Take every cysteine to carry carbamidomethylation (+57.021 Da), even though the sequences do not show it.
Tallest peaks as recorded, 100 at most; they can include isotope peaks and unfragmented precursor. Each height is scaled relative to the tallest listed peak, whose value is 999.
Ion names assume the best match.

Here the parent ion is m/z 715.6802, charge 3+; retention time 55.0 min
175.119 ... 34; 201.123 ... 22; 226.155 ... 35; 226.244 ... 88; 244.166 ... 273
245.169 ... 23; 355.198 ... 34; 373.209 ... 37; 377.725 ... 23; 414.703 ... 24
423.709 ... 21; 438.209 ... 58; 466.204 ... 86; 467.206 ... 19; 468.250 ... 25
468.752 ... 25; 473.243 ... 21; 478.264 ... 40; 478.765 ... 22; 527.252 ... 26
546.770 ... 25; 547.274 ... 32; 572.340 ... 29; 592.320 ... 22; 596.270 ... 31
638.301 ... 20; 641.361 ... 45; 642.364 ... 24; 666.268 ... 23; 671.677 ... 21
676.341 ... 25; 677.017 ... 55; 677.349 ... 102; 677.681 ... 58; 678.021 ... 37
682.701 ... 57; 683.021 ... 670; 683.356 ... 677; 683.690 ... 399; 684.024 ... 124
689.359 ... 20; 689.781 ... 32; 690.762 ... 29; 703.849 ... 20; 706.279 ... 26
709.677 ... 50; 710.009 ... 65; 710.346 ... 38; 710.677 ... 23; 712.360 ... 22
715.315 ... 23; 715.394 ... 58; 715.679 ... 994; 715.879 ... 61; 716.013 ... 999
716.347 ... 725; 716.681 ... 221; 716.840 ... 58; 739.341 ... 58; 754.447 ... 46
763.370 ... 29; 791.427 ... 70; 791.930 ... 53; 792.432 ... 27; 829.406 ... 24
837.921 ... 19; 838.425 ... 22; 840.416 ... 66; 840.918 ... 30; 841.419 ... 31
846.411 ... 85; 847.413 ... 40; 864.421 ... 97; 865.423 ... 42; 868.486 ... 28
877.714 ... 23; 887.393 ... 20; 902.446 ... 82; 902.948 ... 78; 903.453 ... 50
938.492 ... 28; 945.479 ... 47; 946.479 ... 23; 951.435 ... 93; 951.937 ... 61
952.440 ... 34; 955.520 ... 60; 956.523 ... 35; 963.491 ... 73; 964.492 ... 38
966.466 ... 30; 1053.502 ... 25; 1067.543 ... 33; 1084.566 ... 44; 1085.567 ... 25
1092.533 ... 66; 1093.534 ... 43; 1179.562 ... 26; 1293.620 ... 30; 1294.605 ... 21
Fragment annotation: 201.123 = int IS, 226.155 = y2-H2O, 244.166 = y2, 245.169 = y2 M+1, 355.198 = y3-H2O, 373.209 = y3, 377.725 = y7-H3PO4++, 423.709 = b8-H2O++, 438.209 = a4, 466.204 = b4, 467.206 = b4 M+1, 473.243 = b9-H2O++, 478.264 = y9-H3PO4++, 478.765 = y9-H3PO4++ M+1, 527.252 = y9++, 546.770 = b10++, 547.274 = b10++ M+1, 572.340 = y5, 592.320 = y11-H3PO4++, 638.301 = b12-H2O++, 641.361 = y6-H3PO4, 642.364 = y6-H3PO4 M+1, 676.341 = b6, 683.021 = parent-H3PO4+++, 683.356 = parent-H3PO4+++ M+1, 683.690 = parent-H3PO4+++ M+2, 684.024 = parent-H3PO4+++ M+3, 703.849 = b13++, 709.677 = parent-H2O+++, 710.009 = parent-H2O+++ M+1, 710.346 = parent-H2O+++ M+2, 710.677 = parent-H2O+++ M+3, 715.679 = parent+++, 716.013 = parent+++ M+1, 716.347 = parent+++ M+2, 716.681 = parent+++ M+3, 739.341 = y6, 754.447 = y7-H3PO4, 763.370 = b7, 791.427 = y15-H3PO4++, 791.930 = y15-H3PO4++ M+1, 792.432 = y15-H3PO4++ M+2, 837.921 = b16-H3PO4++, 838.425 = b16-H3PO4++ M+1, 840.416 = y15++, 840.918 = y15++ M+1, 841.419 = y15++ M+2, 846.411 = b8-H2O, 847.413 = b8-H2O M+1, 864.421 = b8, 865.423 = b8 M+1, 868.486 = y8-H3PO4, 902.446 = b17-H3PO4++, 902.948 = b17-H3PO4++ M+1, 903.453 = b17-H3PO4++ M+2, 945.479 = b9-H2O, 946.479 = b9-H2O M+1, 951.435 = b17++, 951.937 = b17++ M+1, 952.440 = b17++ M+2, 955.520 = y9-H3PO4, 956.523 = y9-H3PO4 M+1, 963.491 = b9, 964.492 = b9 M+1, 966.466 = y8, 1053.502 = y9, 1084.566 = y10-H3PO4, 1085.567 = y10-H3PO4 M+1, 1092.533 = b10, 1093.534 = b10 M+1, 1179.562 = b11
Suggested sequence: VNDHPISTVESNLS(ph)AKEPK, 99%
PTMs: phosphorylation on S14 | Chemical formula: C88H146N25O35P | Monoisotopic mass: 2144.0151 Da | Error: +1.7 ppm | Explained intensity: 88% | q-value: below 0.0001 | Precursor neutral mass: 2144.019 Da

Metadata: Taxonomy: Arabidopsis thaliana. The peptides result from digestion with trypsin. Spectra were acquired by HCD fragmentation; the instrument was Q Exactive.